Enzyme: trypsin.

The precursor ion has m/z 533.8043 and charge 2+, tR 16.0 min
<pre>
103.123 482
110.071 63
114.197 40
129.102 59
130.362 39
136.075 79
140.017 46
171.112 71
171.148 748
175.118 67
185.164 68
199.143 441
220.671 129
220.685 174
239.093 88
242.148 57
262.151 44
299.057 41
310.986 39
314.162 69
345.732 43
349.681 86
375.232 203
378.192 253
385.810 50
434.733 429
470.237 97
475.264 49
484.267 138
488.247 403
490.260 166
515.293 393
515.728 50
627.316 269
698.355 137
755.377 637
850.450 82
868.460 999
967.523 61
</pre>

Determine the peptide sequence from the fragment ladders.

The neutral mass of the precursor (m/z 533.8043, 2+) is 1065.594 Da.

For the y series, read from the C-terminus and start from water plus a proton (19.018):
y1 175.118: +156.100 = R
y2 262.151: +87.033 = S
y3 375.232: +113.081 = L/I
y4 490.260: +115.028 = maybe D
y5 627.316: +137.056 = H
y6 698.355: +71.039 = A
y7 755.377: +57.022 = G
y8 868.460: +113.083 = L/I
y9 967.523: +99.063 = V
Intact peptide (MH+) less the final y ion: 99.08 = V

That gives VVLGAH<gap 115.028>LSR; these steps do not settle the rest. L = Leu or Ile.

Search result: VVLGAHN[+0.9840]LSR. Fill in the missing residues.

115.028 = N[+0.9840] (calculated 115.027)
Its calculated mass is 1065.593 Da, and the precursor gives 1065.594.

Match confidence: very strong
Peak annotations: 110.071 [Imm-H]; 171.112 [LG internal]; 171.148 [a(2)+]; 175.118 [y(1)+]; 199.143 [b(2)+]; 242.148 [LGA internal]; 262.151 [y(2)+]; 314.162 [y(5)++]; 349.681 [y(6)++]; 375.232 [y(3)+]; 378.192 [y(7)++]; 434.733 [y(8)++]; 475.264 [y(9)-H2O++]; 484.267 [y(9)++]; 490.260 [y(4)+]; 627.316 [y(5)+]; 698.355 [y(6)+]; 755.377 [y(7)+]; 850.450 [y(8)-H2O+]; 868.460 [y(8)+]; 967.523 [y(9)+]